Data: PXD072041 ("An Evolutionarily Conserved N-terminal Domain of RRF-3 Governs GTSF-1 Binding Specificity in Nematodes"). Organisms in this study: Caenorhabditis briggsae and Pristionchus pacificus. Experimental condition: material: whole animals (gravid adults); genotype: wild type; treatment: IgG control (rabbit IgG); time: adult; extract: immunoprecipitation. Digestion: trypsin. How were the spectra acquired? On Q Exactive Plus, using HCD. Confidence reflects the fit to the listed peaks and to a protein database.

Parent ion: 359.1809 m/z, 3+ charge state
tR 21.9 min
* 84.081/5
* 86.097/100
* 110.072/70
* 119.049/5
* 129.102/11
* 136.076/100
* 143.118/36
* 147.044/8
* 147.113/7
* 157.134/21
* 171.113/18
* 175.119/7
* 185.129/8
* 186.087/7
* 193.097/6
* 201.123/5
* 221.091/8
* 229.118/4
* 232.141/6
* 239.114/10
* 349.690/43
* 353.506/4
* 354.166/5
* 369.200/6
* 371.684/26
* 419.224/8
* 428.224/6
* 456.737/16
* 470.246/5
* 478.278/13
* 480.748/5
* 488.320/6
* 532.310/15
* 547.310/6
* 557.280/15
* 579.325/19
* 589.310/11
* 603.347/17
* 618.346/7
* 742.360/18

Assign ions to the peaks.
175.119  y1 +R
232.141  y2 +G
369.200  y3 +H
470.246  y4 +T
557.280  y5 +S
742.360  y7 +GQ
371.684  y7++
428.224  y8++ +I
456.737  y9++ +G
221.091  b2 +YG
419.224  y8-H2O++
193.097  a2
353.506  precursor-NH3+++
143.118  int(GI-CO)
171.113  int(GI)
186.087  int(GQ)
239.114  int(TH)
86.097  imm(L/I)
110.072  imm(H)
136.076  imm(Y)

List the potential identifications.
* YGIGQSTHGR, 0.99

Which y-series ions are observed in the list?
y1, y2, y3, y4, y5, y7, y8 and y9.

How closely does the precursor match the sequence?
By calculation the m/z is 359.1808, which means an error of +0.2 ppm.